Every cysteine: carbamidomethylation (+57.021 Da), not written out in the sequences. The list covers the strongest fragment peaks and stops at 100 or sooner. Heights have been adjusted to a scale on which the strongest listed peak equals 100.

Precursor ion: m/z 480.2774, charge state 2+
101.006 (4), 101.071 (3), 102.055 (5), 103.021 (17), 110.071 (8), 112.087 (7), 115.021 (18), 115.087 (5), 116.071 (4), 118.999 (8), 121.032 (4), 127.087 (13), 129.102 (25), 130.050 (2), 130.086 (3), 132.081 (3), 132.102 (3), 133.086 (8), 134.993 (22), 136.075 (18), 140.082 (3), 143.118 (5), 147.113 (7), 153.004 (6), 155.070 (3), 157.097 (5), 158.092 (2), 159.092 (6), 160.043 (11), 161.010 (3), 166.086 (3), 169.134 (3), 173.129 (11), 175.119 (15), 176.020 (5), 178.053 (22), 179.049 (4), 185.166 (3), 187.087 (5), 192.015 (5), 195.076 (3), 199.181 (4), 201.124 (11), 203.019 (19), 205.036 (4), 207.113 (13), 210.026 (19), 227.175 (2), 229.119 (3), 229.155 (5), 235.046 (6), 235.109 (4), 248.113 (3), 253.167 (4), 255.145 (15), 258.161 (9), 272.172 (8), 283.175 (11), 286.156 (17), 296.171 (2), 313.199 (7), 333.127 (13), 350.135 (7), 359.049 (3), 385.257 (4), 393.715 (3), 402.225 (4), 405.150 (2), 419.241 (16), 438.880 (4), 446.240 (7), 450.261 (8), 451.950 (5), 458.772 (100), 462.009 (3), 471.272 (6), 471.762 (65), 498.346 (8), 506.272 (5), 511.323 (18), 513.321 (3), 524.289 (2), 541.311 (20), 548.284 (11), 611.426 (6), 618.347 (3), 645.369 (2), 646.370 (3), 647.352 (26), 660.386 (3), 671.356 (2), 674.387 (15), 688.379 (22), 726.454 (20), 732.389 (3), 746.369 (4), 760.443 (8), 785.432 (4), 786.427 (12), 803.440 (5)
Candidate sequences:
#1 [+43.0058]-LRVEFPR (fairly high)
Theoretical neutral mass: 958.5348 Da; Precursor mass error: +5.6 ppm; Share of listed intensity explained: 31%; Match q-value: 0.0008; Precursor neutral mass: 958.540 Da; Residues the ladder does not order: none
Peak assignments:
Imm-E: 102.055
Imm-R-NH3: 112.087
a1: 129.102
b1: 157.097
y1-NH3: 158.092
y1: 175.119
y2-NH3: 255.145
y2: 272.172
b2-NH3: 296.171
b2: 313.199
y6-NH3 2+: 393.715
y3: 419.241
precursor-H2O 2+: 471.272
precursor-NH3 2+: 471.762
b4-NH3: 524.289
b4: 541.311
y4: 548.284
y5: 647.352
a5: 660.386
b5-NH3: 671.356
b5: 688.379
b6: 785.432
y6-NH3: 786.427

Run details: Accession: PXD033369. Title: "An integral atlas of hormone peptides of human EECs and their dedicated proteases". Sample: Homo sapiens. Recorded for this sample: genotype: PCSK1 and PCSK2 double knockout. Digested with trypsin. For these measurements the instrument was Orbitrap Exploris 480.